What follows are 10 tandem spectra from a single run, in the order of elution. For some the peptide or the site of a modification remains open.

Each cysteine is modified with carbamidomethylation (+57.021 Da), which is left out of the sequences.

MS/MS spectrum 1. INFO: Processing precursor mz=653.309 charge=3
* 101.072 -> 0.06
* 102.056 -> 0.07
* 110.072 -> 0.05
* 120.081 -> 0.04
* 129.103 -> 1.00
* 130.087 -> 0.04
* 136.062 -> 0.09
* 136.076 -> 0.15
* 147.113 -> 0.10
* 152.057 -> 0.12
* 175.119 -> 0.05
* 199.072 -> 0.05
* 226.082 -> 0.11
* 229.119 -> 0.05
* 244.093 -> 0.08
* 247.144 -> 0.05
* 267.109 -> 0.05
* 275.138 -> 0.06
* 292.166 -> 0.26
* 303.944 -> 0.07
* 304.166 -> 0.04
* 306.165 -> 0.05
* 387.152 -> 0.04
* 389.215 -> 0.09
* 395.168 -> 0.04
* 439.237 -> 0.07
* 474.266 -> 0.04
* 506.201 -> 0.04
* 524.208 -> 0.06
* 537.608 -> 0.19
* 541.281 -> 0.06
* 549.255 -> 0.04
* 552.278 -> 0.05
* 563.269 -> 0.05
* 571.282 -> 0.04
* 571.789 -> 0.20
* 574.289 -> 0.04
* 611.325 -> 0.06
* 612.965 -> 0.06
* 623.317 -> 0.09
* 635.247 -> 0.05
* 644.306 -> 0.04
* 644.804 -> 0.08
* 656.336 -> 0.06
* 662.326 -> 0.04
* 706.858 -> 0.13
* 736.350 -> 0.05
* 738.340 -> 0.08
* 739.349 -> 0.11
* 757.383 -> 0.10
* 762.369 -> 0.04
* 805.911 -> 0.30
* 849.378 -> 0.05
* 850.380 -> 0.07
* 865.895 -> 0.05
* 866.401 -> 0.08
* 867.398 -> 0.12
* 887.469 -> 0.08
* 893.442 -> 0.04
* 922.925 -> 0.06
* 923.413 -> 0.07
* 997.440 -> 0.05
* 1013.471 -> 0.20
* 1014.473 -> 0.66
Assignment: LDEETRSHEAQVQEMR (prob. 80%)
Fragment ions: imm. Q 101.072 | imm. E 102.056 | imm. H 110.072 | y1 175.119 | b2 229.119 | y2 306.165 | b9²⁺ 549.255 | y4 563.269 | y5-H2O 644.306 | y5 662.326 | y12²⁺ 736.350 | b13²⁺ 762.369 | y15²⁺ 922.925

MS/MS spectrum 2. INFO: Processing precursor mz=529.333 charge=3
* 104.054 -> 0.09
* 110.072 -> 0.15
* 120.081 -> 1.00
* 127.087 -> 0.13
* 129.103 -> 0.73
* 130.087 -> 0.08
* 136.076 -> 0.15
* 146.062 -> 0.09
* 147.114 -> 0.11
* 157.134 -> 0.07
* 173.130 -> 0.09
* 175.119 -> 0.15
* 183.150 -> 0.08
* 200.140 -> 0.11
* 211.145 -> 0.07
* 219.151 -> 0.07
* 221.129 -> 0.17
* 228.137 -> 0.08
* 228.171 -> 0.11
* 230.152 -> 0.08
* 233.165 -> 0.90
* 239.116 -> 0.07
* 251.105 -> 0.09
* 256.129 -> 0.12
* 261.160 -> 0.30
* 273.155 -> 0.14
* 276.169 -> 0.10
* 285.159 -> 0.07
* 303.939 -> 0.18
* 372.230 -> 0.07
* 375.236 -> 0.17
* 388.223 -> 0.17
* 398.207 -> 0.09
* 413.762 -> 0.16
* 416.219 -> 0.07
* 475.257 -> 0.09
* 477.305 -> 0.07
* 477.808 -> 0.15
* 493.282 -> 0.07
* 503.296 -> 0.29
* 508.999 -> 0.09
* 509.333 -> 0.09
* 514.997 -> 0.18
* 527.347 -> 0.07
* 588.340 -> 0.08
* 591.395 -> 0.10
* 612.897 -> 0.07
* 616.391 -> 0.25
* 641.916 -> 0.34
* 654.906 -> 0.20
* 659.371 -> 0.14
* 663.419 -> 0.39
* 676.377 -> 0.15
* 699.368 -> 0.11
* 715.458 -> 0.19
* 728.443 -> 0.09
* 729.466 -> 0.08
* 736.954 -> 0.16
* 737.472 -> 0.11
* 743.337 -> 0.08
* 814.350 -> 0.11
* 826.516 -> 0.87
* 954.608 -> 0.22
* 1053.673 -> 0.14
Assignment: LFTK[Carbamyl]VKPLLQVTR (prob. 90%)
Matched intensity: 55%
Bond coverage: 11 of 12
From protein: Myosin-11 (Myh11, O08638)
Fragment ions: imm. F 120.081 | y1 175.119 | internal-PL-CO 183.150 | internal-QV-CO 200.140 | internal-PL 211.145 | internal-QV 228.137 | internal-VK 228.171 | a2 233.165 | b2 261.160 | internal-TK[Carbamyl] 273.155 | y2 276.169 | b6-NH3²⁺ 372.230 | y3 375.236 | y7²⁺ 413.762 | y8²⁺ 477.808 | y4 503.296 | y9²⁺ 527.347 | y10²⁺ 612.897 | y11-NH3²⁺ 654.906 | y11²⁺ 663.419 | y12-NH3²⁺ 728.443 | y6 729.466 | y12²⁺ 736.954 | y7 826.516 | y8 954.608 | y9 1053.673

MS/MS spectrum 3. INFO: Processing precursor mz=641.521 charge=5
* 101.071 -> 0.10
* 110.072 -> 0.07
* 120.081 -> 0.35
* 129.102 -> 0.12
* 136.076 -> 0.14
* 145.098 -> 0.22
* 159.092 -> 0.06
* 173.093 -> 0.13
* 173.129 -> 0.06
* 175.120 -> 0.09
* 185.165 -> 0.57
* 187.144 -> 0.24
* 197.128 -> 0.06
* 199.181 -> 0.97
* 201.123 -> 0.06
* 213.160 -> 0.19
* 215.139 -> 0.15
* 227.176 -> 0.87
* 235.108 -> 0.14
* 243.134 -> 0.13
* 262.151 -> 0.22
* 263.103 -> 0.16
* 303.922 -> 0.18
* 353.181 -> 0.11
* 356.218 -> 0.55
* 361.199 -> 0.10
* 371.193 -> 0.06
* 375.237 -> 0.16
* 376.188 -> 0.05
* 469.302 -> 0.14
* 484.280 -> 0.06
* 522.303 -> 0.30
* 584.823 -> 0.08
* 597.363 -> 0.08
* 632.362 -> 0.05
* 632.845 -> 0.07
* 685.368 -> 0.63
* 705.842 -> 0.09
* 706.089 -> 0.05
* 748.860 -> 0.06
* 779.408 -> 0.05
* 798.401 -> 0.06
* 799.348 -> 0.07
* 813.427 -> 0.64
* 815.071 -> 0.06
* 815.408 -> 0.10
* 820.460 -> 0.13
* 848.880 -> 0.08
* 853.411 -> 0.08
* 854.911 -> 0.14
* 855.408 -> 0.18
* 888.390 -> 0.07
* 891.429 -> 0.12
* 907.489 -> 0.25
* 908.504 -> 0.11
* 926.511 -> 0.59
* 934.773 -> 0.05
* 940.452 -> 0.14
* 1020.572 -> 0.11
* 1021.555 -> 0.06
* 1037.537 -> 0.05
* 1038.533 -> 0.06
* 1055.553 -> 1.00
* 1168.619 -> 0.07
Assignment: VITAFN[Deamidated]DGLNHLDSLKGTFASLSELHCDK (prob. 15%); alternatively VITAFNDGLN[Deamidated]HLDSLKGTFASLSELHCDK (prob. 10%); alternatively VITAFNDGLNHLDSLKGTFASLSELHCDK with an M+1 precursor (prob. 5%)
Fragment ions (best match): imm. H 110.072 | imm. F 120.081 | y1-H2O 129.102 | a2 185.165 | b2 213.160 | y7 888.390 | y24³⁺ 891.429 | y25³⁺ 940.452

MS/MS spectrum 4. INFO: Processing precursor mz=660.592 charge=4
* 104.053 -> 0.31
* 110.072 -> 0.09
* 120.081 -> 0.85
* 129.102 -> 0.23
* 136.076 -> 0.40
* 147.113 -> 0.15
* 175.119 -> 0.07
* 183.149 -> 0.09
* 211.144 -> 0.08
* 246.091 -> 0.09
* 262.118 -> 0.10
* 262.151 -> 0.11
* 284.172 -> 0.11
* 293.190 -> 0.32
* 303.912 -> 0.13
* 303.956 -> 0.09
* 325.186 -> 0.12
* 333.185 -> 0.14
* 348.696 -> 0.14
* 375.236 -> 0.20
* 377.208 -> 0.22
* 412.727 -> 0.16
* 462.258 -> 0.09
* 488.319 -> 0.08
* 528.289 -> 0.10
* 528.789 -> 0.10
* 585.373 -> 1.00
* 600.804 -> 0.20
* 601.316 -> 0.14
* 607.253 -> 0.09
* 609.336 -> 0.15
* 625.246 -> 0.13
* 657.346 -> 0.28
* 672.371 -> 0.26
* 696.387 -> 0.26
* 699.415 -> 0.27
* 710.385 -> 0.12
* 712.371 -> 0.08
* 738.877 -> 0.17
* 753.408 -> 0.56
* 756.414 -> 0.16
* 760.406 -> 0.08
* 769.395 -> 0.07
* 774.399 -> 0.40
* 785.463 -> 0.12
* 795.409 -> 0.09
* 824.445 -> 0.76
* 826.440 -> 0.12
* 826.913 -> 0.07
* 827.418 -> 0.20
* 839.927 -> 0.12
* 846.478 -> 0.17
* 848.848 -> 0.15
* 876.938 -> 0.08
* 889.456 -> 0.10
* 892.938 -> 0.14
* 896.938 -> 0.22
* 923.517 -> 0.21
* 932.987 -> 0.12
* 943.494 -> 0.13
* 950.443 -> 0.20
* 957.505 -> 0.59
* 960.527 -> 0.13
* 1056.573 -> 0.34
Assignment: KRGWEVLESDLYAMNFNPIISR with an M+1 precursor (prob. 99%)
Matched intensity: 46%
Bond coverage: 13 of 21
From protein: NAD(P)H dehydrogenase [quinone] 1 (Nqo1, Q64669)
Fragment ions: imm. M 104.053 | imm. F 120.081 | imm. Y 136.076 | y1 175.119 | internal-PI-CO 183.149 | internal-PI 211.144 | internal-MN 246.091 | internal-NF 262.118 | y2 262.151 | y5²⁺ 293.190 | internal-NPI 325.186 | y3 375.236 | y4 488.319 | y5 585.373 | b10²⁺ 600.804 | b5 657.346 | y6 699.415 | b12²⁺ 738.877 | b6 756.414 | b13²⁺ 774.399 | y7 846.478 | b15²⁺ 896.938 | y8-NH3 943.494 | y8 960.527

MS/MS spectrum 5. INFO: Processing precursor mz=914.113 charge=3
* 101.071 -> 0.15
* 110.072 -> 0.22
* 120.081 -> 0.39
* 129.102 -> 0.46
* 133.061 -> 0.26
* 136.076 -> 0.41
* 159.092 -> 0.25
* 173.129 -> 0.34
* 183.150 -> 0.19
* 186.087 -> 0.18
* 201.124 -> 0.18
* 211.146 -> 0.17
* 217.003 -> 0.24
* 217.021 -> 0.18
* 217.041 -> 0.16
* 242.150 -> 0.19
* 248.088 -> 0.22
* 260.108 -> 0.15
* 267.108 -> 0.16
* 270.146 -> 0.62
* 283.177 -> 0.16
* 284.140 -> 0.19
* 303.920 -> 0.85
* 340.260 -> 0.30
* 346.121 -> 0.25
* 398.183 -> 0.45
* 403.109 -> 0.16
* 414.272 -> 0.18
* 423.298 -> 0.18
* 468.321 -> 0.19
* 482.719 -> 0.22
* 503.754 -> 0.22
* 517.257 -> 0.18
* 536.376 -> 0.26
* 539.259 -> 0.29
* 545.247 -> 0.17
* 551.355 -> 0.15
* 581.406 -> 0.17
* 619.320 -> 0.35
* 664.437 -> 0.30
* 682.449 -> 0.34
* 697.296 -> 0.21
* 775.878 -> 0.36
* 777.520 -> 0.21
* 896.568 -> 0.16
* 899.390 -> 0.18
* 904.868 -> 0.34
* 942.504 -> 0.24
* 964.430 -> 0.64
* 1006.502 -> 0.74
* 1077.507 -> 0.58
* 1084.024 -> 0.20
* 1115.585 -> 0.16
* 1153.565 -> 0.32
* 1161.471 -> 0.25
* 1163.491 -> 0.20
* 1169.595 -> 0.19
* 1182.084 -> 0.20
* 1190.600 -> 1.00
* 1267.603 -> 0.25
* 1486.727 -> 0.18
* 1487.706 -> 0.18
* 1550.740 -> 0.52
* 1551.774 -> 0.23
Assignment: HEPVGVCGQIIPWNFPLVM[Oxidation]QGW[Dioxidation]K (prob. 40%)
Fragment ions: imm. Q 101.071 | imm. H 110.072 | imm. F 120.081 | y1-H2O 129.102 | imm. W 159.092 | b2 267.108 | internal-PWN 398.183 | b9²⁺ 482.719 | y8²⁺ 503.754 | b10²⁺ 539.259 | internal-PWNF 545.247 | b6 619.320 | y5 697.296 | y12²⁺ 775.878 | y8-CH4SO 942.504 | b9 964.430 | y8 1006.502 | b10 1077.507 | y9 1153.565 | b11 1190.600 | y10 1267.603 | y12 1550.740

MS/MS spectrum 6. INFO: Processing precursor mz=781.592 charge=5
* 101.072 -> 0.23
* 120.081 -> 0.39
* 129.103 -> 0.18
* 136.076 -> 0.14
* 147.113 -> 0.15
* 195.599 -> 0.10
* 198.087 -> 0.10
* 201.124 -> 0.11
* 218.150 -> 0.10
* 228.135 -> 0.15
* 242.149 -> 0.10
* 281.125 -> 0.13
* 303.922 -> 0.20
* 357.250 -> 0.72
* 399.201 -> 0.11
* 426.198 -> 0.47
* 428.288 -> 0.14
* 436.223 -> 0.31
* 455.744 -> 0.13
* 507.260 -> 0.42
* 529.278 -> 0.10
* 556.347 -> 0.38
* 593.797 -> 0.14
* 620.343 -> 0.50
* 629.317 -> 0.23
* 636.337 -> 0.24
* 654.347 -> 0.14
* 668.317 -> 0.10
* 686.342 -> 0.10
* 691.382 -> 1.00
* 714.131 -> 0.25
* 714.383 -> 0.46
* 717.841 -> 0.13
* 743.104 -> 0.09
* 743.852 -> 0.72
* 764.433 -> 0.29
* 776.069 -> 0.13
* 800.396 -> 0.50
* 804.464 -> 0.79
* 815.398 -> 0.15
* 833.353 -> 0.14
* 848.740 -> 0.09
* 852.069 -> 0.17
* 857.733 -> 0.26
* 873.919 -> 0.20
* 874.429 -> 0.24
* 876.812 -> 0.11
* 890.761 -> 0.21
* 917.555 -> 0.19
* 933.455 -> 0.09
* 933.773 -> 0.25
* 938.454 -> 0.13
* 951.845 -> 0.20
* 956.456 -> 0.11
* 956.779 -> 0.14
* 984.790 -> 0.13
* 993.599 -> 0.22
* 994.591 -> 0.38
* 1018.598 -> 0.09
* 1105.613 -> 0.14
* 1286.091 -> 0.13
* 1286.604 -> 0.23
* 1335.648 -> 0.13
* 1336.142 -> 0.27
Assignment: YGVKPHDIFEANDLFENTNHTQVQSTLLALASMAK with an M+1 precursor (prob. 35%); alternatively YGVKPHDIFEANDLFENTN[Deamidated]HTQVQSTLLALASMAK (prob. 25%); alternatively YGVKPHDIFEANDLFEN[Deamidated]TNHTQVQSTLLALASMAK (prob. 15%)
Fragment ions (best match): imm. Q 101.072 | imm. F 120.081 | y1-H2O 129.103 | imm. Y 136.076 | y1 147.113 | y2-NH3 201.124 | y2 218.150 | internal-QV 228.135 | b7²⁺ 399.201 | y4 436.223 | b8²⁺ 455.744 | y5 507.260 | b9²⁺ 529.278 | b10²⁺ 593.797 | y6 620.343 | b11²⁺ 629.317 | b12²⁺ 686.342 | y7 691.382 | b13²⁺ 743.852 | b14²⁺ 800.396 | y8 804.464 | b22³⁺ 857.733 | b15²⁺ 873.919 | b23³⁺ 890.761 | y9 917.555 | b24³⁺ 933.455 | b16²⁺ 938.454 | y10 1018.598 | y11 1105.613 | b22²⁺ 1286.091 | b23²⁺ 1335.648 | b23²⁺ isotope 1336.142

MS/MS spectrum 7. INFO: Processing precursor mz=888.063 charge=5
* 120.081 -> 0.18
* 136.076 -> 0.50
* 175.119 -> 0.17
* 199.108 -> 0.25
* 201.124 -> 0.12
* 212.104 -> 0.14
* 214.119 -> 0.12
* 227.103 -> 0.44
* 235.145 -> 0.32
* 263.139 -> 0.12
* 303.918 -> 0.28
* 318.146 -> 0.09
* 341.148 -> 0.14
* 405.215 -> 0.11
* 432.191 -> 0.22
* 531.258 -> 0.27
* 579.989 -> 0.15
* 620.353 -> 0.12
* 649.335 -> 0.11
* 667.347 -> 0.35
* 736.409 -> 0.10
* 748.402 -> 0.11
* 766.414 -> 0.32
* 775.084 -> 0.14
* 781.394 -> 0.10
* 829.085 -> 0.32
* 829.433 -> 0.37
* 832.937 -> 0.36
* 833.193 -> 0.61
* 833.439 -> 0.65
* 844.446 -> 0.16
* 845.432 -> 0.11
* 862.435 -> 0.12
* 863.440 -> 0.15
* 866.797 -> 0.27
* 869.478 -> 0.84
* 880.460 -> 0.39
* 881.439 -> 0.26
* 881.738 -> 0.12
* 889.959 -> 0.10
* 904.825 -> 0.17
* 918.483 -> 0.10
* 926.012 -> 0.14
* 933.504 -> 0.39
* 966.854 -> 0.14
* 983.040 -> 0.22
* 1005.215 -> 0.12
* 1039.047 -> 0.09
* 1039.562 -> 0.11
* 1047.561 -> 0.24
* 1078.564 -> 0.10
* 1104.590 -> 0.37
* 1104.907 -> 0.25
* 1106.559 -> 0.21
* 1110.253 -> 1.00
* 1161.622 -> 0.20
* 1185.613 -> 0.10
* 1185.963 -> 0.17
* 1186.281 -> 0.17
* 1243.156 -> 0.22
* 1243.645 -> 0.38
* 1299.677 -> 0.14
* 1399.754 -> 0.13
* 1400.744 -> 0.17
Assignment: VYGSFLVNPEPGYNVSLLYDLENLPASKDSIVHQAGMLKR with an M+2 precursor (prob. 65%); alternatively VYGSFLVNPEPGYN[Deamidated]VSLLYDLENLPASKDSIVHQAGMLKR with an M+1 precursor (prob. 20%)
From protein: Actin-related protein 2/3 complex subunit 2 (Arpc2, Q9CVB6)
Fragment ions (best match): imm. F 120.081 | imm. Y 136.076 | y1 175.119 | internal-PE-CO 199.108 | internal-SL 201.124 | internal-NP 212.104 | internal-VN 214.119 | internal-PE 227.103 | a2 235.145 | b2 263.139 | internal-PGY 318.146 | internal-NPE 341.148 | internal-GSFL 405.215 | internal-PGYN 432.191 | internal-PGYNV 531.258 | y16³⁺ 579.989 | y11²⁺ 620.353 | b6-H2O 649.335 | b6 667.347 | y20³⁺ 736.409 | b7-H2O 748.402 | b7 766.414 | b8-H2O 862.435 | b8-NH3 863.440 | y23³⁺ 866.797 | y16²⁺ 869.478 | b8 880.460 | y17²⁺ 926.012 | y25³⁺ 933.504 | y18²⁺ 983.040 | y19-NH3²⁺ 1039.047 | y19²⁺ 1047.561 | a10 1078.564 | b10 1106.559 | y30³⁺ 1110.253 | y21²⁺ 1161.622 | y32³⁺ 1185.613 | y22²⁺ 1243.156 | y23²⁺ 1299.677 | y25²⁺ 1399.754

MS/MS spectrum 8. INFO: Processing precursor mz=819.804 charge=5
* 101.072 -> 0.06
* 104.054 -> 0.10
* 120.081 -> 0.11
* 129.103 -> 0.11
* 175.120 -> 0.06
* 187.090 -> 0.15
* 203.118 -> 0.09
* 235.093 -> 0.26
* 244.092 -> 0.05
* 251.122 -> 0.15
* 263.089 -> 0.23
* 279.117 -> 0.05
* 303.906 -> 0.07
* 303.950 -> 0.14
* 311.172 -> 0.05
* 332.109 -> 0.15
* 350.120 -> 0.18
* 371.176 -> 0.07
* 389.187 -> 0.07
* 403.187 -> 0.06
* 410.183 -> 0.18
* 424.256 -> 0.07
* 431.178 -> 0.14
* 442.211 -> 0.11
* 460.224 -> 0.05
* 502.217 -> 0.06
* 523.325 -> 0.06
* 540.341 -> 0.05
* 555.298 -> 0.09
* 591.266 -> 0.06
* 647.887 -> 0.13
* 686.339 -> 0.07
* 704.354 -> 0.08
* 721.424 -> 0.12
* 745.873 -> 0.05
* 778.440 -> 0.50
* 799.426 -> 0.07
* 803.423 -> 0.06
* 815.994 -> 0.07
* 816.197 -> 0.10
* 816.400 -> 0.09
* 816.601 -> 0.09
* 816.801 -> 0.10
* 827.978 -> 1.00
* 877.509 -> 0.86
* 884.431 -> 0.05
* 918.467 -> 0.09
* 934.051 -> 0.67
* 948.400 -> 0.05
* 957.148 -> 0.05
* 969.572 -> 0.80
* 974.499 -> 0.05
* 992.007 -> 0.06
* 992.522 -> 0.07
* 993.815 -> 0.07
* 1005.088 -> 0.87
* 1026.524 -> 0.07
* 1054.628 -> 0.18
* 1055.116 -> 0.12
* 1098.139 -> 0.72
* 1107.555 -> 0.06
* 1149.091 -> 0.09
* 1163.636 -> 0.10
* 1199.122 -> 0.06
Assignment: QAKDECSFHIFYQLLGGAGEQLKADLLLEPCSHYR with an M+1 precursor (prob. 55%)
Fragment ions: a1 101.072 | imm. F 120.081 | y1 175.120 | b3-NH3 311.172 | y6²⁺ 410.183 | p-H2O⁵⁺ 815.994 | p-NH3⁵⁺ 816.197 | p-NH3⁵⁺ isotope 816.400 | p-NH3⁵⁺ 2nd isotope 816.601 | p-NH3⁵⁺ 3rd isotope 816.801 | y7 948.400 | y20²⁺ 1107.555

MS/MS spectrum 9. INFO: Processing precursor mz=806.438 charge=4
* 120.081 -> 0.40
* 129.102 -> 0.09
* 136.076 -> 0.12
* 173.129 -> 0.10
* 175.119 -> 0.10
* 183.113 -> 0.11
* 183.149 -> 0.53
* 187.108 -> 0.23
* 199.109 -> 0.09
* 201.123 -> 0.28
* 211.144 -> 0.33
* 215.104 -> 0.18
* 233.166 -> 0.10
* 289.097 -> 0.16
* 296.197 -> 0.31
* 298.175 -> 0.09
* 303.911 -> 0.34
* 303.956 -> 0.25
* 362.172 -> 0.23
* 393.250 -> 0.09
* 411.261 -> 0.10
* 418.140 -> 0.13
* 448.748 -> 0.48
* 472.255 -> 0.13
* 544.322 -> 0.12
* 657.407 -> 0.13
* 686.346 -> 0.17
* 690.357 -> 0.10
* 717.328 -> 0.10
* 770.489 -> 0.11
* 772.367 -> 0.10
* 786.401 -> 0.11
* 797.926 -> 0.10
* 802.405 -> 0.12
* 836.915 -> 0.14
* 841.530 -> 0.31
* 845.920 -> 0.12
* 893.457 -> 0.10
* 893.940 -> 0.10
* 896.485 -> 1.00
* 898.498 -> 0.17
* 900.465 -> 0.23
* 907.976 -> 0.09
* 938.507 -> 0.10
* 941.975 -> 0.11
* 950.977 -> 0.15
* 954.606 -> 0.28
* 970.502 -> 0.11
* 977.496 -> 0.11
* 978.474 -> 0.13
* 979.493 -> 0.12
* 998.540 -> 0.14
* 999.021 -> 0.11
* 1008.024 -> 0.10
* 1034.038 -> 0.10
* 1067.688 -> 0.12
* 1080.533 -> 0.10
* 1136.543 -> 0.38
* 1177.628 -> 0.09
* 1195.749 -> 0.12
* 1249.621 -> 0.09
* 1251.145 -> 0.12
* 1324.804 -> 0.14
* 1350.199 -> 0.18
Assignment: ISLPLPTFSSLNLRETN[Deamidated]LESLPLVDTHSK (prob. 45%); alternatively ISLPLPTFSSLN[Deamidated]LRETNLESLPLVDTHSK (prob. 35%)
From protein: Vimentin (Vim, P20152)
Fragment ions (best match): imm. F 120.081 | y1-H2O 129.102 | a2 173.129 | b2-H2O 183.113 | b2 201.123 | b3-H2O 296.197 | internal-SLP 298.175 | b4-H2O 393.250 | b4 411.261 | y8²⁺ 448.748 | y4 472.255 | y6 686.346 | y8 896.485 | y24³⁺ 900.465 | y26³⁺ 970.502 | y18²⁺ 1034.038 | y21²⁺ 1177.628 | y22²⁺ 1251.145 | y24²⁺ 1350.199

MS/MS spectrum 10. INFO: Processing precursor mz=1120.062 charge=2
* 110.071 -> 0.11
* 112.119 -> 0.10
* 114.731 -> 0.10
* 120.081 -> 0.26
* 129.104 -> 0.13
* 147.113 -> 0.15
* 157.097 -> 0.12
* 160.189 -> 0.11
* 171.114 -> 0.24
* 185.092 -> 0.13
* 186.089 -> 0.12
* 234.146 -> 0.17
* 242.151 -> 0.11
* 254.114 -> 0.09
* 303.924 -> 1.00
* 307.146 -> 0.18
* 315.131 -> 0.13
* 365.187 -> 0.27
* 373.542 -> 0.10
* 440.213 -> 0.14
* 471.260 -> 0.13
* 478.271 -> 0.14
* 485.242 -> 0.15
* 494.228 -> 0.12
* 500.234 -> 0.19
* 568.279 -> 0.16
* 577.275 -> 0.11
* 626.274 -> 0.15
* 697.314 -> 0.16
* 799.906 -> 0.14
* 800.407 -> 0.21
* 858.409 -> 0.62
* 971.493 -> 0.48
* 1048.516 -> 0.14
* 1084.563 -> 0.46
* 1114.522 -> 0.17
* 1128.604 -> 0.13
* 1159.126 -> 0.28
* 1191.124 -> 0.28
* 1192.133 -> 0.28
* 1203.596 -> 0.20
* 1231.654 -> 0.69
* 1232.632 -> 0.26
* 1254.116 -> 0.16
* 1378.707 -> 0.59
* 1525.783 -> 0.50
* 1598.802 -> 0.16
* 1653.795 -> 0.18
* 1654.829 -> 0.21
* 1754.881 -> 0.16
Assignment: AVANETGAFFFLIN[Ammonia-loss]GPEIMSK (prob. 70%)
Fragment ions: imm. F 120.081 | y1-H2O 129.104 | y1 147.113 | b2 171.114 | internal-AN 186.089 | y2 234.146 | b3 242.151 | internal-ANE 315.131 | y3 365.187 | internal-FLIN[Ammonia-loss] 471.260 | y4 478.271 | b5 485.242 | b6-H2O 568.279 | b7-NH3 626.274 | b8-NH3 697.314 | y8 858.409 | y9 971.493 | y10 1084.563 | y11 1231.654 | y12 1378.707 | y13 1525.783 | y16 1754.881

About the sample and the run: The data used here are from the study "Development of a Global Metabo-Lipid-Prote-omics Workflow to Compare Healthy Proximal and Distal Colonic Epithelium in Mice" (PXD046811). Taxon: Mus musculus. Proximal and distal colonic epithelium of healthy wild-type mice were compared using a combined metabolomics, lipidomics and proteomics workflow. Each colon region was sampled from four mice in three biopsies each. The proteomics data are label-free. MTBE/MeOH/NH4Cl extraction; protein pellet lysed in urea, reduced, alkylated, trypsin digested, C18 desalted; nanoLC Q Exactive HF-X, DDA, positive mode. Proteins were digested with trypsin. MS instrument: Q Exactive HF-X | fragmentation: HCD.